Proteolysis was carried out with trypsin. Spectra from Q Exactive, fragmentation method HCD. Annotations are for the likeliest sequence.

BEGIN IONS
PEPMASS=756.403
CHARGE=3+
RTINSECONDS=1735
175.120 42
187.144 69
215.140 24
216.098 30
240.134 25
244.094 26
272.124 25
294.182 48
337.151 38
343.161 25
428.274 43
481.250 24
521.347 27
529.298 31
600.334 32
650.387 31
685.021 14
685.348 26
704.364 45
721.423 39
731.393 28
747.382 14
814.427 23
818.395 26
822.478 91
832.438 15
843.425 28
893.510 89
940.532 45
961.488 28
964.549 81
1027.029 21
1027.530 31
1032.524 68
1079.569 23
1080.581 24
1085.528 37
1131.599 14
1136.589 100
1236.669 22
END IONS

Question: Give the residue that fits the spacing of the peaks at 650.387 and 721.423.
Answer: Measured gap 71.036 versus residue mass 71.037: a match to alanine (A).

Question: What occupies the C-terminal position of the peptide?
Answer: Residue: lysine (K).

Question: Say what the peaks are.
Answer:
- y2 +FK, 294.182
- y4 +KV, 521.347
- y5 +E, 650.387
- y6 +A, 721.423
- y7 +T, 822.478
- y8 +A, 893.510
- y9 +A, 964.549
- y10 +D[Carbamidomethyl], 1136.589
- y19++, 1027.029
- y19+++, 685.021
- b2 +TL, 215.140
- b5 +KGE, 529.298
- b7 +TT, 731.393
- b8 +T, 832.438
- b9 +E, 961.488
- b9++, 481.250
- b10 +A, 1032.524
- b11 +V, 1131.599
- b8-H2O, 814.427
- a2, 187.144
- int(D[Carbamidomethyl]A-CO), 216.098
- int(D[Carbamidomethyl]A), 244.094
- int(VD[Carbamidomethyl]), 272.124
- int(AVD[Carbamidomethyl]), 343.161
- y19++ M+1, 1027.530

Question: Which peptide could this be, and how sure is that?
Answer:
1. TLKGETTTEAVD[Carbamidomethyl]AATAEKVFK	90%